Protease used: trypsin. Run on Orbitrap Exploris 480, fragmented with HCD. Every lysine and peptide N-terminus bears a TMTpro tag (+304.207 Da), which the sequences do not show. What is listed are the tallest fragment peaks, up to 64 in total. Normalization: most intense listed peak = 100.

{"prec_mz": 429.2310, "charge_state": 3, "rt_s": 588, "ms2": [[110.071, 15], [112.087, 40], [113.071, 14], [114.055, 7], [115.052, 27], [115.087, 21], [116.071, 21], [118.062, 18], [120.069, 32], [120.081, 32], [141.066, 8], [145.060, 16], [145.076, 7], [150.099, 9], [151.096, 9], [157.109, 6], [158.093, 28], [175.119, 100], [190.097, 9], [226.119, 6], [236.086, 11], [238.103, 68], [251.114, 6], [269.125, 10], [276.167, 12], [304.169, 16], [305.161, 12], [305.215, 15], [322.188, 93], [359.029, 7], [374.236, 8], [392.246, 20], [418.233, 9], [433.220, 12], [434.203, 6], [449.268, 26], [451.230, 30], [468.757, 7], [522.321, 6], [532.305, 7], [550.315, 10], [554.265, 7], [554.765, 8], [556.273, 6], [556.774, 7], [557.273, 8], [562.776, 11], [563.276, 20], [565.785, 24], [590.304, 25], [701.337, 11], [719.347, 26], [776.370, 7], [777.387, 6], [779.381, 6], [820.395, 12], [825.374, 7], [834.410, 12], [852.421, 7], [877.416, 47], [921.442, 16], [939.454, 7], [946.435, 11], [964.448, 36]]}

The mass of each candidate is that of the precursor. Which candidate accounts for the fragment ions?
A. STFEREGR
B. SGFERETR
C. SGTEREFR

C, which is SGTEREFR.

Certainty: 0.99
Ions assigned:
175.119: y1
322.188: y2
451.230: y3
226.119: y3^2
304.169: y4^2
392.246: b1
449.268: b2
550.315: b3
418.233: b5^2
157.109: y1-H2O
158.093: y1-NH3
305.161: y2-NH3
433.220: y3-H2O
434.203: y3-NH3
590.304: y4-NH3
719.347: y5-NH3
820.395: y6-NH3
877.416: y7-NH3
532.305: b3-H2O
522.321: a3
112.087: immonium R-NH3
120.081: immonium F
305.215: cleaved tag